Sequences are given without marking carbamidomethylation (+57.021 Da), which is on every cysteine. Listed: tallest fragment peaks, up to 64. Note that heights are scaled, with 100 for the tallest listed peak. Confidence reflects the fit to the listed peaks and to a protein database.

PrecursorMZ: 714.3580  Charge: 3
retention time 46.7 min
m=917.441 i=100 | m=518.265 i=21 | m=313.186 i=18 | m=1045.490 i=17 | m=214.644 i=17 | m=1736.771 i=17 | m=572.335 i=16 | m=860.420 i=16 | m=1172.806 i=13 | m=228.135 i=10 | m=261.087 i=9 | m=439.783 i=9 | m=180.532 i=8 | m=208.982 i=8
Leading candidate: IAQLNIDSGPSQGDNLNQTR
Probability correct: 90%
Close rivals: none in contention
PTMs: none
Elemental formula: C87H145N29O34
Monoisotopic mass: 2140.0509 Da
Error: +0.6 ppm
Explained intensity: 65%
Cleavages seen: 5 of 19
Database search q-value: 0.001
Organism: Paramecium tetraurelia
Order not shown by the fragments: I1-Q3, L4-S11, D14-L16, N17-R20
Explained peaks:
int. LN	228.135
b3	313.186
y4	518.265
y7	860.420
y8	917.441
y9	1045.490

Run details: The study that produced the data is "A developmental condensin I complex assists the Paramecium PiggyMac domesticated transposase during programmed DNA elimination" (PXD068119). The sample was sourced from Paramecium tetraurelia. Enzyme used for proteolysis: trypsin. Acquired on timsTOF Pro 2.